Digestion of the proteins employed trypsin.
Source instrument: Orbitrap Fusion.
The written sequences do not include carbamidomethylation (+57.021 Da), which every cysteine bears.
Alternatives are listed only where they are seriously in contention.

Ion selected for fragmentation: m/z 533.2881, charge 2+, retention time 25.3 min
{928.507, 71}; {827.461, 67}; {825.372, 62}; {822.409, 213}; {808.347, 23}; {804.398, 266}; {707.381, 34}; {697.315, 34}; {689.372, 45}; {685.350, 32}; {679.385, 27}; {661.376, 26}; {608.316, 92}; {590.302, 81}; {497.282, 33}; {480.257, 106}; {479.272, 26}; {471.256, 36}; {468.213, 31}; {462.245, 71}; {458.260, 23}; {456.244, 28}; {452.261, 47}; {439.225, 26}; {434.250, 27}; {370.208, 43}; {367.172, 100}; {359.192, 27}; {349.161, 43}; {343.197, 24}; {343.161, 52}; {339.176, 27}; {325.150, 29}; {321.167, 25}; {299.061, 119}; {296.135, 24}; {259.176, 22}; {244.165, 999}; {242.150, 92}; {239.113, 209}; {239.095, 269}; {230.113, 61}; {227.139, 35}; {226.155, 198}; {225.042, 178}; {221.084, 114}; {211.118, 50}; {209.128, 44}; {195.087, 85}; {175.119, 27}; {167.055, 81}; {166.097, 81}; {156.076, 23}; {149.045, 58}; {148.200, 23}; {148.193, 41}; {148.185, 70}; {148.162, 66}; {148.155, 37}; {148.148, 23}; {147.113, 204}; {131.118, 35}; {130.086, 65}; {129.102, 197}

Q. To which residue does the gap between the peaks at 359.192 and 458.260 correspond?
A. The peaks are 99.068 apart, matching valine (V) with residue mass 99.068.

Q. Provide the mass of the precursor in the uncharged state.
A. M = (m/z − 1.00728) × 2 = 1064.562 Da.

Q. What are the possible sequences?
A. HTGALQVDPK - 0.99

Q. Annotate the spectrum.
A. 147.113 [y1], 244.165 [y2], 359.192 [y3], 458.260 [y4], 827.461 [y8], 928.507 [y9], 239.113 [b2], 296.135 [b3], 367.172 [b4], 480.257 [b5], 608.316 [b6], 707.381 [b7], 822.409 [b8], 129.102 [y1-H2O], 130.086 [y1-NH3], 226.155 [y2-H2O], 227.139 [y2-NH3], 456.244 [y9-NH3 2+], 349.161 [b4-H2O], 462.245 [b5-H2O], 590.302 [b6-H2O], 689.372 [b7-H2O], 804.398 [b8-H2O], 211.118 [a2], 339.176 [a4], 452.261 [a5], 679.385 [a7], 230.113 [internal TGA], 242.150 [internal LQ], 343.161 [internal QVD], 343.197 [internal TGAL], 370.208 [internal GALQ]

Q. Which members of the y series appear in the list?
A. y1, y2, y3, y4, y8 and y9.

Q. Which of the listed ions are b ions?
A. b2, b3, b4, b5, b6, b7 and b8.